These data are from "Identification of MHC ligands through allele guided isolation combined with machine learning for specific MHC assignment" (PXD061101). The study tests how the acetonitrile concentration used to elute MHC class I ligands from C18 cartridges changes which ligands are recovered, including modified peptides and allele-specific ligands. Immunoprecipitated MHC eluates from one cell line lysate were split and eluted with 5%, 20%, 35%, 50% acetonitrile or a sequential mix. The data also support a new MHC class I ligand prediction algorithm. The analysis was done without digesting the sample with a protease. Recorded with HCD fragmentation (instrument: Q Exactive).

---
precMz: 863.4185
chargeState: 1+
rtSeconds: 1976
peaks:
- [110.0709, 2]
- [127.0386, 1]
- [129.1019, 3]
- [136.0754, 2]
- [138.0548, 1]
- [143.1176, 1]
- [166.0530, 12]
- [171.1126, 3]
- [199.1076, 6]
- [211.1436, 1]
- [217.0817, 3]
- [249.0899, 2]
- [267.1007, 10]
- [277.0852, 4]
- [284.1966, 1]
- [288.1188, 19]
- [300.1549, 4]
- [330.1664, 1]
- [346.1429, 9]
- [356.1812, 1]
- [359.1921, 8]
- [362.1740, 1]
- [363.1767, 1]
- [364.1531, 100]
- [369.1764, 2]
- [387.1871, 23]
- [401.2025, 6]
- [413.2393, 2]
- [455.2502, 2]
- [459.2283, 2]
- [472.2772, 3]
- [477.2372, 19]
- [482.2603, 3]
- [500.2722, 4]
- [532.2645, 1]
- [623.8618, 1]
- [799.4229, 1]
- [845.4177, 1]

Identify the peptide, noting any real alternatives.
* SEAVLPTM[+15.9949] (0.99)

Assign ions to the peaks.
{"166.05": "y1", "267.10": "y2", "364.15": "y3", "477.24": "y4", "217.08": "b2", "288.12": "b3", "387.19": "b4", "500.27": "b5", "249.09": "y2-H2O", "300.15": "y3-CH4SO", "346.14": "y3-H2O", "413.24": "y4-CH4SO", "459.23": "y4-H2O", "369.18": "b4-H2O", "482.26": "b5-H2O", "359.19": "a4", "472.28": "a5", "799.42": "prec-CH4SO", "143.12": "int AV-CO", "171.11": "int AV", "199.11": "int PT", "211.14": "int LP", "284.20": "int AVL"}

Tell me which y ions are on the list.
y1, y2, y3 and y4.

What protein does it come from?
Transmembrane and coiled-coil domain-containing protein 4 (TMCO4, Q5TGY1), residues 77 to 84.

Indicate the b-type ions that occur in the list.
b2, b3, b4 and b5.

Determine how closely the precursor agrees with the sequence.
Expected m/z 863.4179; deviation +0.7 ppm.